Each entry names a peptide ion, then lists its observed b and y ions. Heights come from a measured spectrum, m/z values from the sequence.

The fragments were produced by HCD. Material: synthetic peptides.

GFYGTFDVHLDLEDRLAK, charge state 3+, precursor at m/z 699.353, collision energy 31
147.11(14) [y1]
205.10(22) [b2]
218.15(2) [y2]
368.16(3) [b3]
487.34(13) [y4]
536.80(2) [y9²⁺]
602.36(9) [y5]
605.33(26) [y10²⁺]
626.79(4) [b11²⁺]
654.87(23) [y11²⁺]
712.38(16) [y12²⁺]
731.40(9) [y6]
785.91(24) [y13²⁺]
836.44(31) [y14²⁺]
844.49(19) [y7]
864.95(100) [y15²⁺]
946.48(71) [y16²⁺]
959.52(21) [y8]
1072.60(21) [y9]
1209.66(19) [y10]

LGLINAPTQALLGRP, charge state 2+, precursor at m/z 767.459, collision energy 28
116.07(4) [y1]
284.20(30) [b3]
329.19(13) [y3]
397.28(6) [b4]
442.28(8) [y4]
476.78(12) [y9²⁺]
511.32(3) [b5]
512.30(3) [y10²⁺]
555.36(4) [y5]
582.36(19) [b6]
625.86(3) [y12²⁺]
626.40(9) [y6]
709.93(4) [b14²⁺]
754.46(5) [y7]
908.52(4) [b9]
952.56(100) [y9]
979.56(4) [b10]
1023.59(22) [y10]
1137.64(50) [y11]
1205.73(5) [b12]
1250.72(8) [y12]

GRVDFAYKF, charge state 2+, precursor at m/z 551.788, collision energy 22
166.09(12) [y1]
214.13(1) [b2]
294.18(15) [y2]
323.67(1) [b6²⁺]
405.20(2) [b7²⁺]
428.23(8) [b4]
457.24(4) [y3]
469.25(7) [b8²⁺]
575.29(3) [b5]
646.33(26) [b6]
675.35(5) [y5]
809.39(100) [b7]
937.49(10) [b8]

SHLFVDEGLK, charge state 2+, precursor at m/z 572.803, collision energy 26
147.11(8) [y1]
225.10(100) [b2]
260.20(2) [y2]
317.22(8) [y3]
338.18(47) [b3]
414.70(1) [b7²⁺]
446.26(21) [y4]
485.25(8) [b4]
529.29(18) [y9²⁺]
561.29(8) [y5]
584.32(5) [b5]
660.36(14) [y6]
699.35(11) [b6]
807.42(65) [y7]
828.39(3) [b7]
885.41(7) [b8]
920.51(91) [y8]
998.49(5) [b9]

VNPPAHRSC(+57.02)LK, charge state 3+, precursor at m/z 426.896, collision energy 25
147.11(1) [y1]
214.12(10) [b2]
260.20(1) [y2]
311.17(1) [b3]
332.18(1) [y5²⁺]
400.71(1) [y6²⁺]
420.23(1) [y3]
436.23(1) [y7²⁺]
484.76(13) [y8²⁺]
507.26(1) [y4]
533.28(100) [y9²⁺]
590.31(9) [y10²⁺]
663.36(1) [y5]
800.42(1) [y6]
871.46(1) [y7]
968.51(2) [y8]

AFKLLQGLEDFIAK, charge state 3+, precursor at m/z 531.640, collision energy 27
147.11(6) [y1]
218.15(17) [y2]
219.11(12) [b2]
331.23(6) [y3]
347.21(2) [b3]
351.22(8) [b6²⁺]
361.69(2) [y6²⁺]
379.73(8) [b7²⁺]
418.23(9) [y7²⁺]
460.29(9) [b4]
478.30(13) [y4]
510.77(4) [y9²⁺]
567.31(4) [y10²⁺]
573.38(15) [b5]
593.33(33) [y5]
687.90(55) [y12²⁺]
701.43(7) [b6]
722.37(100) [y6]
758.46(38) [b7]
761.44(24) [y13²⁺]
835.46(12) [y7]
871.54(3) [b8]
892.48(70) [y8]
1020.54(5) [y9]

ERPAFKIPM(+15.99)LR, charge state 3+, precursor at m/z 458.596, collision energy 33
175.12(7) [y1]
266.65(33) [y4²⁺]
286.15(12) [b2]
288.20(4) [y2]
323.19(2) [y5²⁺]
365.21(2) [b6²⁺]
387.24(1) [y6²⁺]
421.75(34) [b7²⁺]
435.24(5) [y3]
454.24(14) [b4]
460.77(1) [y7²⁺]
496.29(1) [y8²⁺]
532.29(100) [y4]
544.82(1) [y9²⁺]
601.31(46) [b5]
645.38(9) [y5]
729.40(53) [b6]
773.47(2) [y6]
842.49(5) [b7]
920.54(1) [y7]

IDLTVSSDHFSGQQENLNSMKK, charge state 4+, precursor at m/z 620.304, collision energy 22
147.11(1) [y1]
229.12(45) [b2]
275.21(1) [y2]
342.20(9) [b3]
417.73(1) [y7²⁺]
443.25(4) [b4]
542.32(1) [b5]
546.28(1) [y9²⁺]
549.94(1) [y14³⁺]
558.27(1) [b10²⁺]
588.28(1) [y15³⁺]
601.79(1) [b11²⁺]
607.32(2) [y5]
617.29(4) [y16³⁺]
638.82(1) [y11²⁺]
646.30(21) [y17³⁺]
679.32(36) [y18³⁺]
682.34(1) [y12²⁺]
694.33(1) [b13²⁺]
713.00(54) [y19³⁺]
720.41(1) [y6]
750.70(100) [y20³⁺]
755.87(1) [y13²⁺]
789.04(63) [y21³⁺]
824.40(1) [y14²⁺]
834.45(2) [y7]
881.91(1) [y15²⁺]
925.43(1) [y16²⁺]
963.49(1) [y8]
968.94(7) [y17²⁺]
1018.48(4) [y18²⁺]
1069.00(2) [y19²⁺]

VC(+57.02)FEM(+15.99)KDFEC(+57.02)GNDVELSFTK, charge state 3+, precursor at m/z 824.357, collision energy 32
147.11(23) [y1]
248.16(42) [y2]
260.11(100) [b2]
395.23(33) [y3]
407.17(10) [b3]
463.69(4) [b7²⁺]
482.26(55) [y4]
536.22(5) [b4]
595.34(43) [y5]
601.75(3) [b9²⁺]
635.29(4) [y11²⁺]
724.39(57) [y6]
823.46(39) [y7]
894.91(10) [y15²⁺]
926.37(13) [b7]
938.48(28) [y8]
968.43(9) [y16²⁺]
1052.53(13) [y9]
1073.44(11) [b8]
1106.48(20) [y18²⁺]
1109.55(35) [y10]
1202.49(12) [b9]
1269.58(25) [y11]
1398.62(4) [y12]

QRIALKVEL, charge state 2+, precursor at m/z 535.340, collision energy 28
132.10(64) [y1]
261.14(25) [y2]
405.27(66) [b7²⁺]
469.79(100) [b8²⁺]
582.37(49) [b5]
710.47(69) [b6]
809.54(69) [b7]